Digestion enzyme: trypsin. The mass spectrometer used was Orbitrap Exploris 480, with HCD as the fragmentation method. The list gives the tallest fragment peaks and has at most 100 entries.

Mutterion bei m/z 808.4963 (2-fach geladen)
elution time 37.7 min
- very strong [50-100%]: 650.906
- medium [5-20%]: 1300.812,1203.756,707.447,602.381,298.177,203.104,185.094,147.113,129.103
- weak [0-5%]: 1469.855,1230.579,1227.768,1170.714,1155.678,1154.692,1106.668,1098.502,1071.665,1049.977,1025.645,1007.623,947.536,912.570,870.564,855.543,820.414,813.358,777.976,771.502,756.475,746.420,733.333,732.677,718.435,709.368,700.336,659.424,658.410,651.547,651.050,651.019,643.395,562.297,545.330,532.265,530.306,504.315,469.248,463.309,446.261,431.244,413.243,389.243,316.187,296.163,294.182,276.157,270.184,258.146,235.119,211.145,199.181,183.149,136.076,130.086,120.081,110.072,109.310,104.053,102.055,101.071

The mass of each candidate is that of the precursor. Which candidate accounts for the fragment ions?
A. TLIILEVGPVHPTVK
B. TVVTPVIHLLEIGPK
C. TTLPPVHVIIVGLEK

Candidate C.

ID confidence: firm, 99%
Peaks accounted for:
102.055 E immonium
110.072 H immonium
129.103 y1-H2O
130.086 y1-NH3
147.113 y1
183.149 int(LP-CO)
185.094 b2-H2O
203.104 b2
211.145 int(LP)
258.146 y2-H2O
270.184 int(IVG)
276.157 y2
294.182 int(PPV)
298.177 b3-H2O
316.187 b3
389.243 y3
413.243 b4
431.244 int(PPVH)
446.261 y4
504.315 y9++
545.330 y5
602.381 y11++
643.395 int(PPVHVI)
650.906 y12++
658.410 y6
659.424 int(PVHVII)
707.447 y13++
746.420 b7
771.502 y7
870.564 y8
1007.623 y9
1071.665 b10
1170.714 b11
1203.756 y11
1227.768 b12
1300.812 y12
1469.855 b14